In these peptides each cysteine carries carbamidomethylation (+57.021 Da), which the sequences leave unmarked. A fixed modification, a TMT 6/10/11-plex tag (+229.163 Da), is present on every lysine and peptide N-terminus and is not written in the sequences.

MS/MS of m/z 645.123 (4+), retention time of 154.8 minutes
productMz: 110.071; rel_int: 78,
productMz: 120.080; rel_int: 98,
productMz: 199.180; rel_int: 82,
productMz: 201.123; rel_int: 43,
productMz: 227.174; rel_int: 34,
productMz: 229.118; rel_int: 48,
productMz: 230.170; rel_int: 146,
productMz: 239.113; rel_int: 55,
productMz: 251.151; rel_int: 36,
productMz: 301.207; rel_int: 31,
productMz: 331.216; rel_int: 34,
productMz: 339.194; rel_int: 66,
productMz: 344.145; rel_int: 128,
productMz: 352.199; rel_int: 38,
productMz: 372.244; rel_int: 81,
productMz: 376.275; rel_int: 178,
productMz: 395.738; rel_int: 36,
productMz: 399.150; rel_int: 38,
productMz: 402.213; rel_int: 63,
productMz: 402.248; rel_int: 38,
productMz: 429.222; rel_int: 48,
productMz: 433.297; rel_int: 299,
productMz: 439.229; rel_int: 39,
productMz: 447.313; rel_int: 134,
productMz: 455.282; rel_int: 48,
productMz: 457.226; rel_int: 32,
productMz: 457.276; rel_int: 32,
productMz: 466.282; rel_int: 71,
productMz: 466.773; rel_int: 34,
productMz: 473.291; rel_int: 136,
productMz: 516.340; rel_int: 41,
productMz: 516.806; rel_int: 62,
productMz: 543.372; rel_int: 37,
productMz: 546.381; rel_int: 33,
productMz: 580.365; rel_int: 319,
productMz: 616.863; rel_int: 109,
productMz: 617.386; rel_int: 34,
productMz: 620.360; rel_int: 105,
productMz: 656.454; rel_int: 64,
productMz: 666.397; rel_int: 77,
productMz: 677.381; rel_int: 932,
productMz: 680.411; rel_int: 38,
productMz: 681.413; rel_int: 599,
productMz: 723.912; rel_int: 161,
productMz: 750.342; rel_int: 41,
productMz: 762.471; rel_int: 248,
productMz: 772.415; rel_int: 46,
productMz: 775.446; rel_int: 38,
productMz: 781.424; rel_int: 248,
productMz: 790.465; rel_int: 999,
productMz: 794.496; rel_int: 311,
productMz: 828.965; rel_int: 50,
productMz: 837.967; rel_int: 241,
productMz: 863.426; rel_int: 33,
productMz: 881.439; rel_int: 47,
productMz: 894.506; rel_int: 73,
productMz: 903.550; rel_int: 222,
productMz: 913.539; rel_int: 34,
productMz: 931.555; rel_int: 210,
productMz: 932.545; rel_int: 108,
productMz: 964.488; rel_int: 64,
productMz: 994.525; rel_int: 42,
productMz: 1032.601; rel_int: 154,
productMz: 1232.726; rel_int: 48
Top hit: AATFGLILDDVSLTHLTFGK [firm]
Explained intensity: 86%; Backbone bonds with an ion: 18 of 19; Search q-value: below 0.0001; Protein match: Prohibitin (PHB, A8WA76); Taxon: Felis catus; Stretches of unproven order: S12-L13
Labelled peaks:
110.071 H immonium
120.080 F immonium
199.180 LI-28 internal
201.123 SL internal
227.174 LI internal
229.118 LD internal
230.170 tag ion
239.113 TH internal
251.151 HL internal
301.207 b_1
344.145 LDD internal
352.199 LTH internal
372.244 b_2
376.275 y_1
433.297 y_2
439.229 SLTH internal
455.282 b_3-18
457.226 ILDD internal
457.276 y_6-18^2
466.282 y_6^2
473.291 b_3
516.806 y_7^2
580.365 y_3
616.863 y_9^2
620.360 b_4
666.397 y_10^2
677.381 b_5
681.413 y_4
723.912 y_11^2
762.471 a_6
772.415 y_12-18^2
781.424 y_12^2
790.465 b_6
794.496 y_5
828.965 y_13-18^2
837.967 y_13^2
894.506 y_14^2
903.550 b_7
913.539 y_6-18
931.555 y_6
1032.601 y_7
1232.726 y_9

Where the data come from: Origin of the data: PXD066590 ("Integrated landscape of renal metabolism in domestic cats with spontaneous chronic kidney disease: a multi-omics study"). Species sampled: Felis catus. Recorded for this sample: material: kidney medulla. Peptides were produced with trypsin as the protease. Acquisition was done on Orbitrap Fusion Lumos.